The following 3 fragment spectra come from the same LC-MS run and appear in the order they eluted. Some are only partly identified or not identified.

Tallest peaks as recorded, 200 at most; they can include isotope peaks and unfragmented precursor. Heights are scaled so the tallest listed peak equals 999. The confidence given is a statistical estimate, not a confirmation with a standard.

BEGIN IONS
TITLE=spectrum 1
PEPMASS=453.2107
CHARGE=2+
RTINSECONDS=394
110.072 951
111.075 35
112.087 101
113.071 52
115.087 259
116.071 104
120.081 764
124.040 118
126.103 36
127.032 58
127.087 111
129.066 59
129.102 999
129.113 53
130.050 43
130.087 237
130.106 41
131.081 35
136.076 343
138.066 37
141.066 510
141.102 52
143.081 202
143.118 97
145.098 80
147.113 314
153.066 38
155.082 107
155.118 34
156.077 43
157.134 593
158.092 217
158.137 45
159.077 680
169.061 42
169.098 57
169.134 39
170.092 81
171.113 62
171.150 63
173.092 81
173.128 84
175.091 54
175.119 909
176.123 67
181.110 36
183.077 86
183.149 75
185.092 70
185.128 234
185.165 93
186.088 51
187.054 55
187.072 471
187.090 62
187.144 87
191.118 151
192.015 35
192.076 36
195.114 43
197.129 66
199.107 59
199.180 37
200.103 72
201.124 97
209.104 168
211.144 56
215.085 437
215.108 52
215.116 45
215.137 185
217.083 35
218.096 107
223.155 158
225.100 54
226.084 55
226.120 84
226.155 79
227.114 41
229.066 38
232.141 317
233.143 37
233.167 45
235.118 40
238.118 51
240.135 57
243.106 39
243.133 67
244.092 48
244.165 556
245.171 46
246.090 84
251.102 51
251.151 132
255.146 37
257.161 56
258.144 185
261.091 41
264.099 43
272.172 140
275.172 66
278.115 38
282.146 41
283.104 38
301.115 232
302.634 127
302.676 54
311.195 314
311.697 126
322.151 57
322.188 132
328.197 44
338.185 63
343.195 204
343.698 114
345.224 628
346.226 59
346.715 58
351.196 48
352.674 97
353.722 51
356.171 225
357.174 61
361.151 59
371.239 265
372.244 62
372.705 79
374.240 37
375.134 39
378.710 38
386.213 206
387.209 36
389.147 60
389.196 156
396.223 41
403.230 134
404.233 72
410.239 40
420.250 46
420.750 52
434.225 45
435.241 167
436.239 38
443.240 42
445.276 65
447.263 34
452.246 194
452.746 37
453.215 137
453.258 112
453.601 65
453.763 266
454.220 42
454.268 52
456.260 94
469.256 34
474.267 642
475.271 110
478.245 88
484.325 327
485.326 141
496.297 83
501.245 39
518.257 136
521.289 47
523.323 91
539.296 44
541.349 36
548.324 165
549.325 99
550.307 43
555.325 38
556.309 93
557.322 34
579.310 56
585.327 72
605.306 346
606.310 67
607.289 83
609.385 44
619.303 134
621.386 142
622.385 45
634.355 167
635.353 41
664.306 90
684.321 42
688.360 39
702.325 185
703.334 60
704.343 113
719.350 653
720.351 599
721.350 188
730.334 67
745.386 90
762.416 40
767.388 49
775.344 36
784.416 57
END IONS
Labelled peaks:
- 175.119: y1 +R
- 232.141: y2 +G
- 345.224: y3 +L
- 474.267: y4 +E
- 605.306: y5 +M
- 719.350: y6 +N
- 187.072: b2 +GE
- 301.115: b3 +N
- 158.092: y1-17
- 215.116: y2-17
- 328.197: y3-17
- 456.260: y4-18
- 702.325: y6-17
- 169.061: b2-18
- 283.104: b3-18
- 159.077: a2
- 375.134: ENM internal
- 112.087: imm R-17
- 129.113: imm R
- 176.123: y1 isotope
- 233.143: y2 isotope
- 346.226: y3 isotope
- 475.271: y4 isotope
- 606.310: y5 isotope
- 703.334: y6-17 isotope
- 720.351: y6 isotope
- 721.350: y6 2nd isotope
Peptide matches:
  GENMELGR (prob. 0.95)
Precursor error: -0.5 ppm; Cleavages seen: 6 of 7

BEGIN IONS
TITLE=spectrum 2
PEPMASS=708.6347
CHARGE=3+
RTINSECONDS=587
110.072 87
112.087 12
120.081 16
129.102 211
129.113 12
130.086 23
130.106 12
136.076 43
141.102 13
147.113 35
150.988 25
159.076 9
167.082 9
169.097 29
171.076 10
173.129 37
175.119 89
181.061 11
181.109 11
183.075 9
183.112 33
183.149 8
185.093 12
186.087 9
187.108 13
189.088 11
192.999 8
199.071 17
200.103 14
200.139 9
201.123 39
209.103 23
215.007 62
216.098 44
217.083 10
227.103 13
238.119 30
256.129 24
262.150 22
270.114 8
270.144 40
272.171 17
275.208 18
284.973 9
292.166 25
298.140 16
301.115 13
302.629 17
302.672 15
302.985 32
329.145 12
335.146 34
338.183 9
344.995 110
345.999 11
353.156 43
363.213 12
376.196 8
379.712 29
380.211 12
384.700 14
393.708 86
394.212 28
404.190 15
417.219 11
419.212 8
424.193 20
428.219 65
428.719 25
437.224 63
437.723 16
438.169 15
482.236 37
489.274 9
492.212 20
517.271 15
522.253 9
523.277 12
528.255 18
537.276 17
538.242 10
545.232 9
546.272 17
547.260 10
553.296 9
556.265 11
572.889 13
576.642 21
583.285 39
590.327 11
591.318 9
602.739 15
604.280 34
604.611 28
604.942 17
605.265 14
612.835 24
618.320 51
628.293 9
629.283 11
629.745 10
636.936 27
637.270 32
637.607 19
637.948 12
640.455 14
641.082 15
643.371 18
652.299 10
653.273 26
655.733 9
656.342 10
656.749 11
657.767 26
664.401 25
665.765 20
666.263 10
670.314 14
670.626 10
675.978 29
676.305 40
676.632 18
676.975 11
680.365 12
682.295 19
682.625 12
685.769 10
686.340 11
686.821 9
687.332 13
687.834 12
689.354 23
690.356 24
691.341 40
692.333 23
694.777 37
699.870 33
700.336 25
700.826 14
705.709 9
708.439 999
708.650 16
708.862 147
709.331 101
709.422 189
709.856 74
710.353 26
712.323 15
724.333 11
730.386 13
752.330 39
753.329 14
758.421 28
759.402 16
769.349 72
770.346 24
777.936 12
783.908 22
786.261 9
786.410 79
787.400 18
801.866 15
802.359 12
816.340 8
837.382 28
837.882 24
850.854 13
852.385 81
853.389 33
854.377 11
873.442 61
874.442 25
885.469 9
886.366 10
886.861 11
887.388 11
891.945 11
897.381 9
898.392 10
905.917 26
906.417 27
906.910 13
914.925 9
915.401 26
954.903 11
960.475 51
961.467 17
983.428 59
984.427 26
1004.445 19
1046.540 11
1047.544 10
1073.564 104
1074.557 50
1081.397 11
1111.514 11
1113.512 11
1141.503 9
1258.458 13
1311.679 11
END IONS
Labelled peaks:
- 175.119: y1 +R
- 338.183: y2 +Y
- 482.236: y4 +GS
- 583.285: y5 +T
- 712.323: y6 +E
- 769.349: y7 +G
- 1081.397: y9 +MT(ph)
- 850.854: y14^2+
- 886.366: y15^2+ +A
- 954.903: y16^2+ +H
- 636.936: y16^3+
- 216.098: b2 +SQ
- 353.156: b3 +H
- 424.193: b4 +A
- 538.242: b5 +N
- 653.273: b6 +D
- 752.330: b7 +V
- 915.401: b8 +Y
- 522.253: b9^2+ +K
- 852.385: y8-98
- 983.428: y9-98
- 492.212: y9-98^2+
- 1111.514: y10-98
- 556.265: y10-98^2+
- 687.332: y12-98^2+
- 801.866: y14-98^2+
- 837.382: y15-98^2+
- 905.917: y16-98^2+
- 199.071: b2-17
- 335.146: b3-18
- 897.381: b8-18
- 629.283: b11-98^2+
- 724.333: a7
- 675.978: precursor-98^3+
- 301.115: AND internal
- 329.145: NDV internal
- 110.072: imm H
- 112.087: imm R-17
- 129.113: imm R
- 136.076: imm Y
- 637.270: y16^3+ isotope
- 637.607: y16^3+ 2nd isotope
- 687.834: y12-98^2+ isotope
- 753.329: b7 isotope
- 770.346: y7 isotope
- 837.882: y15-98^2+ isotope
- 853.389: y8-98 isotope
- 886.861: y15^2+ isotope
- 898.392: b8-18 isotope
- 906.417: y16-98^2+ isotope
- 984.427: y9-98 isotope
Peptide matches:
  SQHANDVYKMT(ph)GETGSYR (prob. 0.99)
Precursor error: +2.0 ppm; Cleavages seen: 14 of 17; Protein match: non-specific serine/threonine protein kinase (LOC100830800, I1GS06); Position in protein: 317-334

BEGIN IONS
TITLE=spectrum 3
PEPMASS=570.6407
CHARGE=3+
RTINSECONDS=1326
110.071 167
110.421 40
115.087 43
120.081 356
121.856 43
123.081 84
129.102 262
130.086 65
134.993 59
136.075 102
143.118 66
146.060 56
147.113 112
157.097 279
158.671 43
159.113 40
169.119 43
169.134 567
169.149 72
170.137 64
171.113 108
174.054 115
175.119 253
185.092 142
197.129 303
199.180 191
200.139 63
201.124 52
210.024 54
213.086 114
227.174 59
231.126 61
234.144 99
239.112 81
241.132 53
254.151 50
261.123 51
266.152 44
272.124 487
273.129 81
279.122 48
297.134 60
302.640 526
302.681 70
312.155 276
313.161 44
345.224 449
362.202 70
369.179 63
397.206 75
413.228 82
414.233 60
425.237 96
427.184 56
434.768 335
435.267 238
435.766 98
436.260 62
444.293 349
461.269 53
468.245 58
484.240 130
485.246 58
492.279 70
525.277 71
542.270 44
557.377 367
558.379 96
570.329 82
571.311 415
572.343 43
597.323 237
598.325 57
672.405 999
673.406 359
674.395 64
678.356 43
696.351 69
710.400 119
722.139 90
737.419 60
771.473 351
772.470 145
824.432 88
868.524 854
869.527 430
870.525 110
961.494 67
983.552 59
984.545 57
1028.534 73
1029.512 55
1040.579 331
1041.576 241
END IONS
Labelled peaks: none made
Peptide matches: none found
A peptide near this m/z would explain some peaks: VGDPVDLVGIR (2+), giving b2 157.097, y1 175.119, b3 272.124, y3 345.224, b4 369.179, y4 444.293, b5 468.245, y5 557.377, y6 672.405, y7 771.473, y8 868.524, y9 983.552, y10 1040.579

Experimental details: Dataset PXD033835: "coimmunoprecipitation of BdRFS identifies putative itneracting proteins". organism=Brachypodium distachyon. Co-IP eluates run briefly on 12.5% SDS-PAGE, excised as single band, reduced, alkylated, in-gel trypsin digested; nanoLC on C18 PepMap 25 cm, 30 min gradient; Q Exactive HF-X top-15 DDA with HCD. Sample conditions: material: leaf; health: healthy; extract: co-immunoprecipitation eluate, in-gel trypsin digest. Proteolysis: trypsin. Acquired with HCD fragmentation.